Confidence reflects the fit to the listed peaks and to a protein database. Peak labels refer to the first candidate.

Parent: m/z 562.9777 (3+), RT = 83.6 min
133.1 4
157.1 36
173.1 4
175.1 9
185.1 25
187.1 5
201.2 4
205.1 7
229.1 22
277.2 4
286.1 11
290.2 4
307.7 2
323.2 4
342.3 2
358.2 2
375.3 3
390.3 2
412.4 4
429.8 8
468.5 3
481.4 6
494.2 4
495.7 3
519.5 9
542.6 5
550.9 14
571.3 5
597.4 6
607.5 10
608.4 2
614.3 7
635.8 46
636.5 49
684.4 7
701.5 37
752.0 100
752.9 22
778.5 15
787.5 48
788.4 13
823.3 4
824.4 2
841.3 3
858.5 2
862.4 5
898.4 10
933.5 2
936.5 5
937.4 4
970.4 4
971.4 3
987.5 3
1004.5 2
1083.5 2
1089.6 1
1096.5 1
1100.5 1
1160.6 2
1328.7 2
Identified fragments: y2+ +GV (175.1), y5+ +PWR (614.3), y5++ (307.7), y7+ +MI (858.5), y7++ (429.8), y8+ +E (987.5), y8++ (494.2), y9+ +I (1100.5), y9++ (550.9), y10++ +L (607.5), y11++ +G (635.8), y12++ +M (701.5), y13++ +T (752.0), y14++ +A (787.5), b2+ +LA (185.1), b3+ +T (286.1), y5-NH3+ (597.4), y14-H2O++ (778.5), a2+ or y2-H2O+ (157.1)
Peptide call: LATMGLIEMIPWRGV
Probability: 90%
Elemental formula: C77H127N19O19S2
Monoisotopic mass: 1685.8997 Da
Mass error: +6.8 ppm
Matched intensity: 61%
Bond coverage: 10 of 14
Precursor neutral mass: 1685.911 Da
Peptide ends: one end was not made by the enzyme

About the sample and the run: Protease: trypsin. Instrument: Orbitrap Fusion, HCD. Fragment tolerance: 0.5 m/z.